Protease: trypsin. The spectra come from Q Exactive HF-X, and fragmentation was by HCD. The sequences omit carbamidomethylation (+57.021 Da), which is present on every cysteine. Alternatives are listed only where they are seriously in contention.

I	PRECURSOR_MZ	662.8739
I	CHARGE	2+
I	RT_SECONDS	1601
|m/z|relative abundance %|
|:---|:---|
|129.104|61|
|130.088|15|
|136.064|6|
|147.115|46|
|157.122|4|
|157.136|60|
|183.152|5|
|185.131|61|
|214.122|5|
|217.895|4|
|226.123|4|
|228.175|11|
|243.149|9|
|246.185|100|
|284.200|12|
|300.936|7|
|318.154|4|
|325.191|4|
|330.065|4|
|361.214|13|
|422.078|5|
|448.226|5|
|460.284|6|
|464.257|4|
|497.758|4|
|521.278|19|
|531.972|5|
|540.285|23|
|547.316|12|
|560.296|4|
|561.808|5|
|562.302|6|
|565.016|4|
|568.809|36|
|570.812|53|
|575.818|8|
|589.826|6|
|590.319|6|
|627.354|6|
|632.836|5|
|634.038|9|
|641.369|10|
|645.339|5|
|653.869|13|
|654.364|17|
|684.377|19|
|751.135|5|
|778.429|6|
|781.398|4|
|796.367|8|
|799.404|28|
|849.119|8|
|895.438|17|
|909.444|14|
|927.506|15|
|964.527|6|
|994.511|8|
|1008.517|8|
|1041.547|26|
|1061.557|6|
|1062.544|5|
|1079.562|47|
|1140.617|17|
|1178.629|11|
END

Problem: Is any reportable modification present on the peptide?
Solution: None to report.

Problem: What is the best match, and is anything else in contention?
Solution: AIVNKDHSVDVK
Est. probability: 99%

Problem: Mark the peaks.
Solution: 147.115 = y1, 246.185 = y2, 361.214 = y3, 460.284 = y4, 547.316 = y5, 684.377 = y6, 799.404 = y7, 927.506 = y8, 464.257 = y8^2+, 1041.547 = y9, 521.278 = y9^2+, 1140.617 = y10, 570.812 = y10^2+, 627.354 = y11^2+, 185.131 = b2, 284.200 = b3, 641.369 = b6, 778.429 = b7, 964.527 = b9, 1079.562 = b10, 540.285 = b10^2+, 1178.629 = b11, 589.826 = b11^2+, 129.104 = y1-H2O, 130.088 = y1-NH3, 228.175 = y2-H2O, 781.398 = y7-H2O, 561.808 = y10-H2O^2+, 562.302 = y10-NH3^2+, 1061.557 = b10-H2O, 1062.544 = b10-NH3, 157.136 = a2, 653.869 = prec-H2O^2+, 654.364 = prec-NH3^2+, 214.122 = int VN, 243.149 = int NK